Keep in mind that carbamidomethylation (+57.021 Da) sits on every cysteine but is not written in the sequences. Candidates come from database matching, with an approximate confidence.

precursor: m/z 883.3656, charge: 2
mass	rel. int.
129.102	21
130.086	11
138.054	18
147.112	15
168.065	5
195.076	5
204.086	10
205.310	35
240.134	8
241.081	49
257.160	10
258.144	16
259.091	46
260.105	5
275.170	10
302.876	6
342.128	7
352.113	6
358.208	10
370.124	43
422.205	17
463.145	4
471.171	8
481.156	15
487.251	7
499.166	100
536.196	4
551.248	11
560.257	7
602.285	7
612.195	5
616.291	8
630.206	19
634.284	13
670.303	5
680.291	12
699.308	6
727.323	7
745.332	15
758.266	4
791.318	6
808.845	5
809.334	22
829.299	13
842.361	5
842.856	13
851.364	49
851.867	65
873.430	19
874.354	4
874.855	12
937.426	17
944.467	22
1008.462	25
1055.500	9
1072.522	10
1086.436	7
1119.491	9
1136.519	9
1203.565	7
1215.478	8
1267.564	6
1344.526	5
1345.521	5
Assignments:
y1-H2O: 129.10
y1-NH3: 130.09
y1: 147.11
b2: 241.08
y2-H2O: 257.16
y2-NH3: 258.14
int(EE): 259.09
int(MQ): 260.11
y2: 275.17
a3: 342.13
b3-H2O: 352.11
y3-CH4SO: 358.21
b3: 370.12
y3: 422.21
a4: 471.17
b4-H2O: 481.16
y4-CH4SO: 487.25
b4: 499.17
y4: 551.25
y10-CH4SO++: 602.29
b5-H2O: 612.20
y5-CH4SO: 616.29
b5: 630.21
y10++: 634.28
y5: 680.29
y6-CH4SO: 745.33
b6: 758.27
y6-H2O: 791.32
y6: 809.33
b7: 829.30
parent-CH4SO++: 851.36
parent-CH4SO++ 13C: 851.87
y7-CH4SO: 873.43
parent-H2O++: 874.35
parent-NH3++: 874.86
y7: 937.43
y8-CH4SO: 944.47
y8: 1008.46
y9-CH4SO: 1072.52
b9: 1086.44
y9-NH3: 1119.49
y9: 1136.52
y10-CH4SO: 1203.57
b10: 1215.48
y10: 1267.56
b11: 1344.53
b11 13C: 1345.52
Top hit: [-17.0265]-QEEEMQAKEEEM[+15.9949]QK (confidence 99%)
Mods: cyclisation to pyroglutamate on the N-terminus and oxidation on M12; Molecular formula: C70H112N18O31S2; Calculated monoisotopic mass: 1764.7182 Da; Mass error: -0.9 ppm; Matched intensity: 84%; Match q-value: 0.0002; From protein: Myosin-11 (Myh11, O08638); Location: 850-863; Species: Mus musculus; Order taken from the database: Q1-E2

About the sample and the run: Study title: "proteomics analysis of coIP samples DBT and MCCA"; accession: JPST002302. Organism: Mus musculus. Conditions of this sample: genotype: wild type; treatment: anti-MCCA antibody pull-down. The protease used was trypsin. Acquired on Q Exactive with HCD.